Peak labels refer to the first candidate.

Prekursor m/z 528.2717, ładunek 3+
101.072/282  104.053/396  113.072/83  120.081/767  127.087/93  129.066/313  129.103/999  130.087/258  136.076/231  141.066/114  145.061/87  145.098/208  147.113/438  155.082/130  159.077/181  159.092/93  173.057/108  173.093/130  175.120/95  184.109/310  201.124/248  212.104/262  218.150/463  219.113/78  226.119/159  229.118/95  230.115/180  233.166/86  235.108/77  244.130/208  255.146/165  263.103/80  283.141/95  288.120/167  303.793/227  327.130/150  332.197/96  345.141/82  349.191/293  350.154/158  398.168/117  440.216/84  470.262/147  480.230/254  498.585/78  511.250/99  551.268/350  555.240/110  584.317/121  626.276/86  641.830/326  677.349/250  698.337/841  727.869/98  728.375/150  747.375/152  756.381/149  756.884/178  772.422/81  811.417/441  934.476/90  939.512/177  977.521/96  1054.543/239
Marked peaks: 147.113 (y1+); 218.150 (y2+); 349.191 (y3+); 480.230 (y4+); 551.268 (y5+); 698.337 (y6+); 811.417 (y7+); 939.512 (y8+); 470.262 (y8++); 1054.543 (y9+); 584.317 (y10++); 641.830 (y11++); 677.349 (y12++); 727.869 (y13++); 756.381 (y14++); 129.066 (b2+); 230.115 (b3+); 129.103 (y1-H2O+); 130.087 (y1-NH3+); 201.124 (y2-NH3+); 747.375 (y14-H2O++); 212.104 (b3-H2O+); 283.141 (b4-H2O+); 398.168 (b5-H2O+); 511.250 (b6-H2O+); 626.276 (b7-H2O+); 101.072 (a2+); 141.066 (internal-GT-H2O); 145.098 (internal-TA-CO); 155.082 (internal-TA-H2O); 159.077 (internal-GT); 173.093 (internal-TA); 219.113 (internal-FA); 229.118 (internal-DI); 244.130 (internal-DK); 288.120 (internal-TAD); 332.197 (internal-IFA); 345.141 (internal-GTAD); 350.154 (internal-FAM); 104.053 (imm M); 120.081 (imm F); 728.375 (y13++ isotope); 756.884 (y14++ isotope)
Candidate: AGTADIDKIFAMMAK
Estimated probability: 99%
Lower-ranked matches: nothing close
Mods: none | Share of listed intensity explained: 81% | Protein: FK506-binding protein 5-like (LOC116290839, A0A6P8HFQ2) | Position in protein: 395-409 | Specificity: one end was not made by the enzyme | Order taken from the database: none

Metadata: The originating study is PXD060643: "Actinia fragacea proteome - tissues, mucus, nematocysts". The biological material was derived from Actinia fragacea. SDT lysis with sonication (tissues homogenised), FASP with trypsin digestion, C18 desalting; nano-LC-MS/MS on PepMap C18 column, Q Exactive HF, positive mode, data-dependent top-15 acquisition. The sample: extract: SDT buffer protein extract, trypsin digest. The protease here was trypsin. These are HCD spectra acquired on Q Exactive HF.